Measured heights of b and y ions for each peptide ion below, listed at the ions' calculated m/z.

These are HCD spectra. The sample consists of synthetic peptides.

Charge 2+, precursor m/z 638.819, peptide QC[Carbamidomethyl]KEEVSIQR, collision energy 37
[175.119, 69] y1
[289.096, 10] b2
[303.178, 20] y2
[416.262, 7] y3
[494.775, 15] y8++
[503.294, 63] y4
[574.790, 5] y9++
[602.362, 62] y5
[731.405, 73] y6
[860.447, 100] y7
[988.542, 59] y8
[1148.573, 5] y9

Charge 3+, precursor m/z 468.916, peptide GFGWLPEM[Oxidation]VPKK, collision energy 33
[147.113, 36] y1
[205.097, 32] b2
[262.119, 9] b3
[275.208, 3] y2
[372.261, 32] y3
[374.207, 2] y6++
[422.733, 100] y7++
[448.198, 2] b4
[471.329, 5] y4
[479.276, 30] y8++
[561.282, 2] b5
[572.315, 4] y9++
[600.826, 3] y10++
[618.364, 11] y5
[747.407, 11] y6
[844.460, 85] y7
[957.544, 9] y8

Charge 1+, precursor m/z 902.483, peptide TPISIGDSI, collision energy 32
[132.102, 2] y1
[199.108, 44] b2
[219.134, 19] y2
[312.192, 52] b3
[334.161, 4] y3
[391.182, 9] y4
[399.224, 100] b4
[504.266, 14] y5
[512.308, 12] b5
[569.329, 8] b6
[591.298, 15] y6
[684.356, 18] b7
[704.383, 2] y7
[771.388, 6] b8
[801.435, 11] y8

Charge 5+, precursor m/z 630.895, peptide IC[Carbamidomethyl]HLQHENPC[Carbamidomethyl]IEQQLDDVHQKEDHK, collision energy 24
[147.113, 5] y1
[274.122, 7] b2
[284.172, 22] y2
[510.765, 10] y8++
[511.231, 13] b12+++
[516.738, 18] b8++
[540.597, 9] y13+++
[565.264, 5] b9++
[568.278, 9] y9++
[625.792, 75] y10++
[645.279, 100] b10++
[682.334, 90] y11++
[701.821, 58] b11++
[746.363, 64] y12++
[766.343, 70] b12++
[810.392, 32] y13++
[830.372, 25] b13++
[874.914, 9] y14++
[894.401, 12] b14++
[1032.468, 10] b8

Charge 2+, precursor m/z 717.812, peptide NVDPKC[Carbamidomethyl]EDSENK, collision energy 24
[147.113, 4] y1
[214.119, 26] b2
[261.156, 16] y2
[329.146, 27] b3
[477.230, 16] y4
[553.743, 100] y9++
[611.256, 37] y10++
[660.790, 5] y11++
[881.331, 9] y7
[958.393, 12] b8
[1106.478, 53] y9
[1221.505, 11] y10

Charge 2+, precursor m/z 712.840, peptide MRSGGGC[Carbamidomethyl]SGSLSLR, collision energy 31
[175.119, 87] y1
[288.149, 27] b2
[288.203, 10] y2
[375.181, 10] b3
[375.235, 12] y3
[469.184, 6] b10++
[488.319, 6] y4
[569.269, 9] y12++
[575.351, 6] y5
[632.373, 12] y6
[647.320, 12] y13++
[706.276, 7] b7
[719.405, 24] y7
[793.308, 7] b8
[850.329, 6] b9
[879.435, 10] y8
[936.457, 15] y9
[937.361, 11] b10
[993.478, 15] y10
[1137.532, 100] y12
[1250.562, 37] b13

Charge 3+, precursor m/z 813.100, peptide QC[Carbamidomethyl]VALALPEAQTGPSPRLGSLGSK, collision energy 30
[147.113, 10] y1
[234.145, 3] y2
[289.096, 17] b2
[291.166, 5] y3
[388.165, 10] b3
[459.202, 5] b4
[548.304, 3] y6
[572.286, 7] b5
[643.323, 4] b6
[728.399, 15] y15++
[756.407, 4] b7
[841.447, 100] y17++
[897.989, 23] y18++
[914.542, 5] y9
[933.508, 16] y19++
[990.050, 6] y20++
[1025.568, 10] y21++
[1098.627, 8] y11
[1155.648, 20] y12
[1256.696, 15] y13
[1384.754, 7] y14

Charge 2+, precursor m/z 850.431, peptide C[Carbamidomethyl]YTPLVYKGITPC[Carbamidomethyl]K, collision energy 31
[147.113, 7] y1
[307.143, 7] y2
[324.101, 70] b2
[404.196, 76] y3
[425.149, 98] b3
[505.244, 21] y4
[618.328, 2] y5
[635.286, 6] b5
[638.360, 75] y11++
[675.349, 29] y6
[688.884, 39] y12++
[734.354, 11] b6
[803.444, 18] y7
[897.417, 3] b7
[966.508, 49] y8
[1065.576, 23] y9
[1178.660, 8] y10
[1195.618, 6] b10
[1275.713, 100] y11
[1296.666, 16] b11
[1376.761, 18] y12

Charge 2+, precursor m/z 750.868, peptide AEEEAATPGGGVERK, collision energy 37
[147.113, 1] y1
[201.087, 27] b2
[303.214, 6] y2
[330.130, 19] b3
[351.698, 1] y7++
[400.225, 7] y8++
[432.257, 2] y3
[450.749, 2] y9++
[459.172, 8] b4
[521.786, 1] y11++
[530.209, 5] b5
[531.325, 1] y4
[586.307, 1] y12++
[588.346, 2] y5
[601.246, 3] b6
[645.368, 3] y6
[650.828, 1] y13++
[702.294, 1] b7
[702.389, 7] y7
[799.442, 100] y8
[900.490, 29] y9
[971.527, 30] y10
[1042.564, 18] y11
[1171.607, 7] y12
[1300.649, 3] y13